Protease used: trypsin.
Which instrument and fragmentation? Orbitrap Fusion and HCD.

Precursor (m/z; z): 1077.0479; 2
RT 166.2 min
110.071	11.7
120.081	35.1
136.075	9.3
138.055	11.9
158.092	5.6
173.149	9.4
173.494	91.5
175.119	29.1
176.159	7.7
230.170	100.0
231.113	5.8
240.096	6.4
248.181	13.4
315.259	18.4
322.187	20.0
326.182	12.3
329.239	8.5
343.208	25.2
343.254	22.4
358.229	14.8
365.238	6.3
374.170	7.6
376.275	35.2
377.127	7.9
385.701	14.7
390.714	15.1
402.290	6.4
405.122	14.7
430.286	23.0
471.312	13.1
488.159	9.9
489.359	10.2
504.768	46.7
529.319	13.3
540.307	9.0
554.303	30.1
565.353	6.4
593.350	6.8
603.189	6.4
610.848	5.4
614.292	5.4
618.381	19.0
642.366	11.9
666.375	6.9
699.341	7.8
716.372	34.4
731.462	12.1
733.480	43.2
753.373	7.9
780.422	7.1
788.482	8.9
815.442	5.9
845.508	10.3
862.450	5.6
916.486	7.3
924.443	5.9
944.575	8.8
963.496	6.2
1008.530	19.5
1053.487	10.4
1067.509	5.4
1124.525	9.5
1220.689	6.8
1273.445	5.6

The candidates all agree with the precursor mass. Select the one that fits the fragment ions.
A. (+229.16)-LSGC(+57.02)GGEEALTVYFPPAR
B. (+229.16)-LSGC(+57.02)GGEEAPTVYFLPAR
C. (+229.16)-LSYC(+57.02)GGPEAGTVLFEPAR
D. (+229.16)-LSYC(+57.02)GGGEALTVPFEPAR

D: (+229.16)-LSYC(+57.02)GGGEALTVPFEPAR.

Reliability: 0.99
Interpreted peaks: y1 = 175.12; y3 = 343.21; y6 = 716.37; y7 = 815.44; y8 = 916.49; b1 = 343.25; b2 = 430.29; b3 = 593.35; b4 = 753.37; b7 = 924.44; b8 = 1053.49; b9 = 1124.53; y1-17 = 158.09; y3-17 = 326.18; y6-17 = 699.34; a1 = 315.26; a2 = 402.29; a3 = 565.35; internal PFE = 374.17; imm(F) = 120.08; imm(Y) = 136.08; tag ion = 230.17